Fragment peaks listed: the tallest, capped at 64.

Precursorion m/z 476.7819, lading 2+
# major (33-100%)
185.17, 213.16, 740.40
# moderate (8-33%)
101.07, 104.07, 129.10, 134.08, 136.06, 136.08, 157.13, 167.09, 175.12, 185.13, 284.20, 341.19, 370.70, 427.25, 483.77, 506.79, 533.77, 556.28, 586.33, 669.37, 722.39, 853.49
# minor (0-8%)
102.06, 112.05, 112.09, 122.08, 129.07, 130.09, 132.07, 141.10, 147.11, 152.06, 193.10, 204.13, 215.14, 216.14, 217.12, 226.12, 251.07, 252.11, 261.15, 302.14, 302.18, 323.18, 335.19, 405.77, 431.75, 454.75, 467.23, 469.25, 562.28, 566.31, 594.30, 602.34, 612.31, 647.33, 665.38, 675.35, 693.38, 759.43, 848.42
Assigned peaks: 147.11: y1, 341.19: y2, 469.25: y3, 556.28: y4, 669.37: y5, 335.19: y5 2+, 740.40: y6, 370.70: y6 2+, 853.49: y7, 427.25: y7 2+, 213.16: b2, 284.20: b3, 129.10: y1-H2O, 130.09: y1-NH3, 323.18: y2-H2O, 722.39: y6-H2O, 185.17: a2, 157.13: int LA-CO, 185.13: int LA, 101.07: immonium Q
Top hit: VLALSQH(+57.02)K
Assignment confidence: more likely than not
Observed mass: 951.549 Da

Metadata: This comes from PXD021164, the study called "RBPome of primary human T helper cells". Material from Homo sapiens was analysed. Experimental condition: material: CD4+ T helper cells (TH0 culture); treatment: UV crosslinking; extract: oligo-dT RNA interactome capture eluate, RNase treated. The protein sample was treated with trypsin for digestion. Acquisition: HCD on Q Exactive HF.